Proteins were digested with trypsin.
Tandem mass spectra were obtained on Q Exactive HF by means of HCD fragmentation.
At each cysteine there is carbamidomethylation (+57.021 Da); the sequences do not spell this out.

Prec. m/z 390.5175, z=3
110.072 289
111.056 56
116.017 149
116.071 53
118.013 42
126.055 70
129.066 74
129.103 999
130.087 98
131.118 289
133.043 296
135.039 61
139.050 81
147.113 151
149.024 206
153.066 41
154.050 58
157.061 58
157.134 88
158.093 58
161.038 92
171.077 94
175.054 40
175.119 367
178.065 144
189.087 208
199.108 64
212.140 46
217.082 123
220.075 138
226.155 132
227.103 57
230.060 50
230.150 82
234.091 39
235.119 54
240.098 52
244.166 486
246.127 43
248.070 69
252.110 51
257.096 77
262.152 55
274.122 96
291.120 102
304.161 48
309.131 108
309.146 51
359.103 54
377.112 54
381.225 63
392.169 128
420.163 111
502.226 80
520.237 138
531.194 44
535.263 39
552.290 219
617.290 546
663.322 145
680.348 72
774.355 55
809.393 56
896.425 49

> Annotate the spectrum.
y1 +K at 147.11, y2 +P at 244.17, y3 +H at 381.23, y5 +GN at 552.29, y6 +Q at 680.35, y7 +E at 809.39, y8 +S at 896.43, b2 +LC at 274.12, y1-H2O at 129.10, y1-NH3 at 130.09, y2-H2O at 226.16, y5-NH3 at 535.26, y6-NH3 at 663.32, a2 at 246.13, int. GNH at 309.13, int. CSE-H2O at 359.10, int. CSE at 377.11, imm H at 110.07, imm C(cam) at 133.04

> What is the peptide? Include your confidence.
LCSEQGNHPK [very strong]

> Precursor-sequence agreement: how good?
Taking 390.5171 as the calculated m/z, the error equals +1.0 ppm.

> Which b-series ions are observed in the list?
b2.